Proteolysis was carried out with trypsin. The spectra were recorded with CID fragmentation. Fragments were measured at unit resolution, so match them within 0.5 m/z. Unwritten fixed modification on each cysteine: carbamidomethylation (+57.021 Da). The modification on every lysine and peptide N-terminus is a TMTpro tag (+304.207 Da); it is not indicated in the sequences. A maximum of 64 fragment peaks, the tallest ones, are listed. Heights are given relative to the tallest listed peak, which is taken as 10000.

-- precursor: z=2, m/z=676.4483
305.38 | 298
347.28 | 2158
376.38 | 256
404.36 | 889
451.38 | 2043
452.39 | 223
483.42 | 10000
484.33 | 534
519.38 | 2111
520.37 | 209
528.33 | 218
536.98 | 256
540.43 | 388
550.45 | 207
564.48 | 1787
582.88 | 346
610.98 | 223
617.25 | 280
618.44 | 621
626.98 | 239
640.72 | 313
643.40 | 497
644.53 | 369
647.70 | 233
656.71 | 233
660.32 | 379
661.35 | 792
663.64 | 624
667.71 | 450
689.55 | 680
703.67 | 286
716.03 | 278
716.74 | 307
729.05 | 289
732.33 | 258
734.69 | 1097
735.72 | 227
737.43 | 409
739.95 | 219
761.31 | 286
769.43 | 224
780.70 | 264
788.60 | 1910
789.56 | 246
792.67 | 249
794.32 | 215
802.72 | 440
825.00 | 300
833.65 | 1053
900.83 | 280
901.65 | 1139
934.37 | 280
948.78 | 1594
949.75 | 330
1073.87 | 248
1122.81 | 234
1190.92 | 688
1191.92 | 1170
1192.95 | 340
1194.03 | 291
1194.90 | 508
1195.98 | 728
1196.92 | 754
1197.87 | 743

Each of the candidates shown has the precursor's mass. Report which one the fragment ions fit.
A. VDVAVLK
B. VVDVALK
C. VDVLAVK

Choose A, VDVAVLK. Number of matched b and y ions: 12 for A, 8 for B and 10 for C.

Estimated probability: 99%
Assignments: a1 at 376.38 | b1 at 404.36 | y1 at 451.38 | y1 M+1 at 452.39 | b2 at 519.38 | b2 M+1 at 520.37 | y2 at 564.48 | b3 at 618.44 | y3 at 663.64 | b4 at 689.55 | y4 at 734.69 | y4 M+1 at 735.72 | b5 at 788.60 | b5 M+1 at 789.56 | y5 at 833.65 | b6 at 901.65 | y6 at 948.78 | y6 M+1 at 949.75